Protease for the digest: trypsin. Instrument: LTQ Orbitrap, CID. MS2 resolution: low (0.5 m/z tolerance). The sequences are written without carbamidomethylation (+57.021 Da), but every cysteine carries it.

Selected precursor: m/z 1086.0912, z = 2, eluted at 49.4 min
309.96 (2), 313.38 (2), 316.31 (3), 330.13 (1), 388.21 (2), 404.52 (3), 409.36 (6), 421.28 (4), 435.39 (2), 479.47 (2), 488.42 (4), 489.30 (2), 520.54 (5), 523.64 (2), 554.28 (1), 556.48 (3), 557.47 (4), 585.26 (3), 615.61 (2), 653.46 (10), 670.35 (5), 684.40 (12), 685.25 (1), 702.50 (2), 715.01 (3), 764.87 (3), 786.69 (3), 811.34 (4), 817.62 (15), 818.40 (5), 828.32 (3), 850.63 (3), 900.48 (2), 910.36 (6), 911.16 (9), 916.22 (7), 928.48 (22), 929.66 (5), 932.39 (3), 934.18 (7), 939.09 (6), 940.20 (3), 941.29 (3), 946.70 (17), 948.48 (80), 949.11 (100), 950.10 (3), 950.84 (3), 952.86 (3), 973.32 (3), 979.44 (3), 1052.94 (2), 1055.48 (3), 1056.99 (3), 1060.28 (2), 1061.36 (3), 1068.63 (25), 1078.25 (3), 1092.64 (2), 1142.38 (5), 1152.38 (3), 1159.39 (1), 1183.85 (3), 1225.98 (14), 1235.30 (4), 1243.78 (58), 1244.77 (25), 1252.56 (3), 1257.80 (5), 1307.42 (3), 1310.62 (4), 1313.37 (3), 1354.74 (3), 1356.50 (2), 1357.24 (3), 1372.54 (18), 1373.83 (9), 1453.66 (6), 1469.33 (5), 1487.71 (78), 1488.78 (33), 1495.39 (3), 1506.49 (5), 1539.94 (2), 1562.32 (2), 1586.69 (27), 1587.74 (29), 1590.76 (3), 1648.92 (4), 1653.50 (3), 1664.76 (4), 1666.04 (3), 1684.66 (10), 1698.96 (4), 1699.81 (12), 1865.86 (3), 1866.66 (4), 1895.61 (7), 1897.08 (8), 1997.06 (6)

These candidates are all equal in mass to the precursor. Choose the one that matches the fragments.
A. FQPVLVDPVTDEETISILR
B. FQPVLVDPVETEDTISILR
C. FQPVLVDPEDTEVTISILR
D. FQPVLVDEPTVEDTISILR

D fits best. b and y ions that find a matching peak: 14 for A, 18 for B, 14 for C and 21 for D.

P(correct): 99%
Fragment matches: 488.42 -> y4, 557.47 -> a5, 585.26 -> b5, 684.40 -> b6, 685.25 -> b6 iso1, 702.50 -> y6, 817.62 -> y7, 850.63 -> y15 2+, 900.48 -> a8, 910.36 -> b8-H2O, 928.48 -> b8, 929.66 -> b8 iso1, 946.70 -> y8, 948.48 -> y17 2+, 1243.78 -> y11, 1244.77 -> y11 iso1, 1372.54 -> y12, 1487.71 -> y13, 1488.78 -> y13 iso1, 1586.69 -> y14, 1587.74 -> y14 iso1, 1699.81 -> y15, 1865.86 -> b17-H2O, 1866.66 -> b17-H2O iso1, 1997.06 -> b18